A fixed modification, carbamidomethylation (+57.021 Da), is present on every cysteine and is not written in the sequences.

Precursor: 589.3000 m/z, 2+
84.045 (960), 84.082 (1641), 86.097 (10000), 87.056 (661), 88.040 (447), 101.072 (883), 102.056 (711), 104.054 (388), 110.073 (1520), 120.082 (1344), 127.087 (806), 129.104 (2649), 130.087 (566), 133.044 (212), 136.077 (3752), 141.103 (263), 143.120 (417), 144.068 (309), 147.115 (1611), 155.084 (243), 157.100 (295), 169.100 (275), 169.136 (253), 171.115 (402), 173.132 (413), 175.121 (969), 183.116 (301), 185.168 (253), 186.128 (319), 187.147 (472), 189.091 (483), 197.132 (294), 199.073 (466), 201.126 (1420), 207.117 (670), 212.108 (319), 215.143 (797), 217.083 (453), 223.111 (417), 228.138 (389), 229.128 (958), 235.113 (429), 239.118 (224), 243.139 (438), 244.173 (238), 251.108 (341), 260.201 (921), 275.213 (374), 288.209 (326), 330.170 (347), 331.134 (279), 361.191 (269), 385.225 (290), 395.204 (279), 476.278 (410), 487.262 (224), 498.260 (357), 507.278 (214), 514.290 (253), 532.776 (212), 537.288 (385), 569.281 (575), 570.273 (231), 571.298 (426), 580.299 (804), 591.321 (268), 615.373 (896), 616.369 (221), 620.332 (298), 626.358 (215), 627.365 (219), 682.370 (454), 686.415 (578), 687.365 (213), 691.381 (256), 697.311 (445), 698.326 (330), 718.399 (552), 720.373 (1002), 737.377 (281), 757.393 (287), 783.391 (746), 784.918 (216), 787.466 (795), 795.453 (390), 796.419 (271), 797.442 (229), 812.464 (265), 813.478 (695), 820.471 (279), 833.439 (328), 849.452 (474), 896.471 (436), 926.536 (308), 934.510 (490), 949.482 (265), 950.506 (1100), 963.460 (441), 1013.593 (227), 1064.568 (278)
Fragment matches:
mz,ion
86.097,imm L/I
129.104,y1-H2O
84.082,imm K-NH3
147.115,y1
720.373,y6
84.045,imm E-H2O
260.201,y2
101.072,a1
580.299,precursor-H2O²⁺
102.056,imm E
130.087,y1-NH3
934.510,y8
88.040,imm D
104.054,imm M
330.170,internal DTI
833.439,y7
591.321,y5
Proposed sequence: QDTIEEMALK [likely]

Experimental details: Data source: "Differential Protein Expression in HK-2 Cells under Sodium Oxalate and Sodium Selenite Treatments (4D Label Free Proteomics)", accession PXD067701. The material is from Homo sapiens. Recorded for this sample: strain: HK-2; material: cells. Proteolysis was carried out with trypsin. Spectra were acquired by HCD fragmentation; the instrument was Q Exactive.